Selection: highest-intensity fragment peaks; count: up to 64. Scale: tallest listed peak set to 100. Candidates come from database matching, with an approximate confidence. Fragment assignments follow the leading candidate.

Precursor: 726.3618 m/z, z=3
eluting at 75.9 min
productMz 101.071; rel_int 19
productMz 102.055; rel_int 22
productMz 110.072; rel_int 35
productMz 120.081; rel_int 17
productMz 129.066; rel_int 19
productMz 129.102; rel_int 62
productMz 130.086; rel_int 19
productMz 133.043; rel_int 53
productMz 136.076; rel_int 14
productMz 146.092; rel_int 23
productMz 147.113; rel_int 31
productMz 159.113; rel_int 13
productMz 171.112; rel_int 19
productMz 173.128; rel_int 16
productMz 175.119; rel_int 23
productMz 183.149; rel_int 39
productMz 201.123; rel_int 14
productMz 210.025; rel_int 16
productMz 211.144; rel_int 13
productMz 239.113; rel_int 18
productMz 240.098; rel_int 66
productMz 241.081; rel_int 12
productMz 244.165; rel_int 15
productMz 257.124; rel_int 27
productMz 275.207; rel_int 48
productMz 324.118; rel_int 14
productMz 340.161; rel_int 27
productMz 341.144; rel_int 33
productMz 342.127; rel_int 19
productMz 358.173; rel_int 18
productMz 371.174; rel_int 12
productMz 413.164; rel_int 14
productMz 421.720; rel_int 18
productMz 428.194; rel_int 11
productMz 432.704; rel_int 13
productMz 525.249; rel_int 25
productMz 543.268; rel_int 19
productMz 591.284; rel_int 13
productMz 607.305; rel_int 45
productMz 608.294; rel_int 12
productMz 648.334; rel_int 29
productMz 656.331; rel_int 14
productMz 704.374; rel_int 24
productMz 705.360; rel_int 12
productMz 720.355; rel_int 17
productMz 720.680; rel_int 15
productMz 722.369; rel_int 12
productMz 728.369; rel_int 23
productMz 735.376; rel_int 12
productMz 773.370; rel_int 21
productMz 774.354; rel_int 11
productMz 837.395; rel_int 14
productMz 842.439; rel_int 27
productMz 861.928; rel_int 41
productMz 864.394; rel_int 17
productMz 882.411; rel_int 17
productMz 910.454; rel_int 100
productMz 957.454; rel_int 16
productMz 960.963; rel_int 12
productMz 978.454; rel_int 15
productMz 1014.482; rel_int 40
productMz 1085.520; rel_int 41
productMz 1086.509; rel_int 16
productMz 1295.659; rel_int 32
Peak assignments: y(1) = 147.113, y(2) = 275.207, y(5) = 656.331, y(7) = 842.439, y(7)++ = 421.720, y(8) = 957.454, y(9) = 1014.482, y(10) = 1085.520, y(10)++ = 543.268, y(12) = 1295.659, y(12)++ = 648.334, y(16)++ = 861.928, y(17)++ = 910.454, y(17)+++ = 607.305, y(18)++ = 960.963, b(2) = 257.124, b(3) = 358.173, b(8) = 882.411, y(1)-H2O = 129.102, y(1)-NH3 = 130.086, b(2)-H2O = 239.113, b(2)-NH3 = 240.098, b(3)-H2O = 340.161, b(3)-NH3 = 341.144, b(6)-H2O = 591.284, b(7)-H2O = 704.374, b(7)-NH3 = 705.360, b(8)-H2O = 864.394, a(1) = 101.071, prec-H2O+++ = 720.355, prec-NH3+++ = 720.680, int(AG) = 129.066, int(GL) = 171.112, int(PL-CO) = 183.149, int(PL) = 211.144, int(LC[Carbamidomethyl]P) = 371.174, int(PGLC[Carbamidomethyl]) = 428.194, int(PPGLC[Carbamidomethyl]) = 525.249, E immonium = 102.055, H immonium = 110.072, C(cam) immonium = 133.043
Peptide call: QQTPPGLC[Carbamidomethyl]PLAGN[Deamidated]SVHEDKK
P(correct): 0.99
Theoretical neutral mass: 2176.0583 Da
Intensity explained: 77%
Protein: Oligoribonuclease, mitochondrial (REXO2, Q9Y3B8)
Location: 130-149
Organism: Homo sapiens
Order not shown by the fragments: P5-C8, P9-L10, S14-V15, H16-D18

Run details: The sample under study is from Homo sapiens. Experimental condition: strain: primary erythroid progenitor (CFU-E) cells; material: whole cell lysate; clinical group: healthy donor; treatment: unstimulated, growth factor deprived; method: label-free LC-MS/MS, Q Exactive. The peptides result from digestion with trypsin. The method of fragmentation was HCD.